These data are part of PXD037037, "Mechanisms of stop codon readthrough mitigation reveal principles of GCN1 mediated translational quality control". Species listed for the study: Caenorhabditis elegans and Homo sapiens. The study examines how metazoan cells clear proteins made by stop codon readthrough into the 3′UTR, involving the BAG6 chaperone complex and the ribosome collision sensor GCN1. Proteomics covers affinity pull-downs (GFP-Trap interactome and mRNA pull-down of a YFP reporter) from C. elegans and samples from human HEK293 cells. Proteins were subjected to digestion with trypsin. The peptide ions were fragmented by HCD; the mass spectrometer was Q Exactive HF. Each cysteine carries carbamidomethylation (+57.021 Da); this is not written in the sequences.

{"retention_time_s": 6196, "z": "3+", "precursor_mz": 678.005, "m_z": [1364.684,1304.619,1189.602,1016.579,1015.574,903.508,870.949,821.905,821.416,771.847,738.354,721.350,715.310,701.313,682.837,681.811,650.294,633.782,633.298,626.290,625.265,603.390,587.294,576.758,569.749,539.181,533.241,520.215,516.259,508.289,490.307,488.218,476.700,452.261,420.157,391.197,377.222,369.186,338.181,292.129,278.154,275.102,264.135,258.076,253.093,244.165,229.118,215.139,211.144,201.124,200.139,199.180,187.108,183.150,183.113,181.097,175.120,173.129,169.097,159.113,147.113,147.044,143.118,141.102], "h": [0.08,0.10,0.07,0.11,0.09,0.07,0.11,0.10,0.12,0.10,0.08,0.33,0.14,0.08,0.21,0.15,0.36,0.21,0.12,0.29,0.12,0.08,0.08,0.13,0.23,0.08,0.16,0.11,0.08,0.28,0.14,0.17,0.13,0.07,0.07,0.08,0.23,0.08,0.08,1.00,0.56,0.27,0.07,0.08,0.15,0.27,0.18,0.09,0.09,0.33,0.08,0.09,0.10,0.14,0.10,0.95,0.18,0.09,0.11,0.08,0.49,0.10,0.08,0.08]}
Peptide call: YQVSIHDNGDHYLLVMK
Estimated probability: 99%
Modified residues: none
Elemental formula: C91H138N24O27S
Share of listed intensity explained: 40%
Backbone bonds with an ion: 12 of 16
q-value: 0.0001
Protein match: Sodium/potassium-transporting ATPase subunit alpha (eat-6, Q27461)
Residues: 465-481
Fragment annotation: 147.113 -> y1, 278.154 -> y2, 377.222 -> y3, 490.307 -> y4, 603.390 -> y5, 903.508 -> y7, 452.261 -> y7++, 1189.602 -> y10, 1304.619 -> y11, 721.350 -> y12++, 821.416 -> y14++, 870.949 -> y15++, 292.129 -> b2, 391.197 -> b3, 633.782 -> b11++, 715.310 -> b12++, 771.847 -> b13++, 275.102 -> b2-NH3, 625.265 -> b11-NH3++, 264.135 -> a2, 338.181 -> int SIH